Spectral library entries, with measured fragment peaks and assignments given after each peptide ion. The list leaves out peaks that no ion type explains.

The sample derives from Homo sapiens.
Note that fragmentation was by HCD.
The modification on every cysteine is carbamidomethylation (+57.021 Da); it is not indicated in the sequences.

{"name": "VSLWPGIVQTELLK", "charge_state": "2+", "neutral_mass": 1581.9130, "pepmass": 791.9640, "msms": [[101.071, 9.0, "imm. Q"], [129.103, 7.6, "y_1-H2O"], [130.086, 4.8, "y_1-NH3"], [147.112, 10.2, "y_1"], [155.081, 6.9, "internal PG"], [159.092, 77.7, "imm. W"], [169.097, 2.2, "b_2-H2O"], [187.108, 10.2, "b_2"], [201.123, 2.6, "internal SL"], [228.135, 2.5, "internal VQ"], [260.196, 7.4, "y_2"], [268.165, 10.1, "internal PGI"], [282.182, 44.7, "b_3-H2O"], [300.193, 6.0, "b_3"], [367.234, 6.8, "internal PGIV"], [373.280, 2.5, "y_3"], [387.204, 2.0, "internal SLW"], [458.280, 9.0, "a_4"], [486.271, 14.2, "b_4"], [495.291, 6.4, "internal PGIVQ"], [502.324, 2.1, "y_4"], [549.334, 21.5, "y_10^2"], [596.340, 4.5, "internal PGIVQT"], [603.370, 6.3, "y_5"], [714.413, 2.0, "y_6-NH3"], [731.434, 8.7, "y_6"], [830.497, 16.4, "y_7"], [1000.612, 13.5, "y_9"], [1080.627, 2.3, "y_10-NH3"], [1097.658, 100.0, "y_10"], [1283.730, 4.8, "y_11"]]}
ID confidence: high

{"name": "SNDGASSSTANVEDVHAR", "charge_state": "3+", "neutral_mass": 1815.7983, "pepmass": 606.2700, "msms": [[185.055, 11.0, "b_2-NH3"], [202.082, 49.5, "b_2"], [244.093, 12.8, "internal DGA"], [246.156, 15.9, "y_2"], [300.083, 10.9, "b_3-NH3"], [317.108, 13.6, "b_3"], [356.118, 6.5, "b_4-H2O"], [357.102, 28.0, "b_4-NH3"], [383.215, 27.2, "y_3"], [427.156, 8.5, "b_5-H2O"], [470.233, 14.6, "y_8^2"], [482.280, 26.9, "y_4"], [497.236, 7.3, "y_9-NH3^2"], [505.754, 8.6, "y_9^2"], [556.275, 9.9, "y_10^2"], [597.306, 44.1, "y_5"], [599.795, 12.9, "y_11^2"], [643.303, 7.5, "y_12^2"], [678.316, 24.9, "y_13-NH3^2"], [686.827, 24.8, "y_13^2"], [726.351, 100.0, "y_6"], [750.862, 10.6, "y_15^2"], [825.414, 35.4, "y_7"], [939.461, 82.9, "y_8"], [1010.506, 49.5, "y_9"], [1111.550, 30.5, "y_10"], [1198.558, 13.5, "y_11"]]}
ID confidence: high

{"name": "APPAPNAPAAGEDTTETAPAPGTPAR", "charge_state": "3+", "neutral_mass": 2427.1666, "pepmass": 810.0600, "msms": [[141.102, 2.2, "a_2"], [169.096, 6.1, "b_2"], [266.148, 5.9, "b_3"], [299.669, 10.8, "y_6^2"], [337.186, 14.9, "b_4"], [343.207, 3.1, "y_3"], [383.713, 2.9, "y_8^2"], [501.280, 1.4, "y_5"], [548.281, 6.3, "b_6"], [598.328, 17.8, "y_6"], [619.320, 16.8, "b_7"], [669.357, 2.8, "y_7"], [766.419, 100.0, "y_8"], [787.402, 6.5, "b_9"], [837.464, 10.5, "y_9"], [858.443, 5.8, "b_10"], [915.453, 2.3, "b_11"], [938.508, 10.0, "y_10"], [1044.502, 3.2, "b_12"], [1159.543, 2.8, "b_13"], [1260.588, 6.7, "b_14"]]}
ID confidence: high

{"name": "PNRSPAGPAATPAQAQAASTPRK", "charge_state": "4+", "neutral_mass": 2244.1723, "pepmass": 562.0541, "msms": [[169.098, 9.6, "internal PA"], [200.104, 7.3, "internal AQ"], [226.119, 7.6, "internal PAG"], [254.162, 18.6, "internal PR"], [297.156, 23.9, "internal PAQ"], [330.198, 7.9, "y_6^2"], [340.678, 8.7, "b_7^2"], [368.195, 6.7, "internal PAQA"], [389.204, 19.0, "b_8^2"], [398.205, 5.9, "internal TPAQ"], [400.267, 12.2, "y_3"], [409.230, 9.3, "y_12^3"], [420.739, 7.0, "y_8-H2O^2"], [424.724, 42.2, "b_9^2"], [460.244, 43.0, "b_10^2"], [496.254, 6.0, "internal PAQAQ"], [501.318, 10.6, "y_4"], [501.762, 18.4, "b_11-H2O^2"], [510.767, 30.0, "b_11^2"], [520.782, 6.2, "y_10-NH3^2"], [522.620, 10.7, "y_16^3"], [564.809, 8.0, "y_11^2"], [585.807, 8.2, "b_13-H2O^2"], [588.348, 39.6, "y_5"], [594.811, 15.1, "b_13^2"], [604.826, 12.8, "y_12-NH3^2"], [613.338, 100.0, "y_12^2"], [623.326, 20.2, "b_6"], [658.842, 12.5, "b_14^2"], [659.387, 46.9, "y_6"], [663.862, 24.7, "y_13^2"], [680.349, 51.9, "b_7"], [694.362, 12.0, "b_15^2"], [699.381, 13.2, "y_14^2"], [730.424, 54.4, "y_7"], [734.899, 14.3, "y_15^2"], [848.442, 11.2, "b_9"], [858.483, 28.1, "y_8"], [919.478, 13.8, "b_10"], [929.520, 25.3, "y_9"], [1020.530, 20.2, "b_11"], [1057.583, 6.2, "y_10"], [1225.669, 6.0, "y_12"]]}
ID confidence: high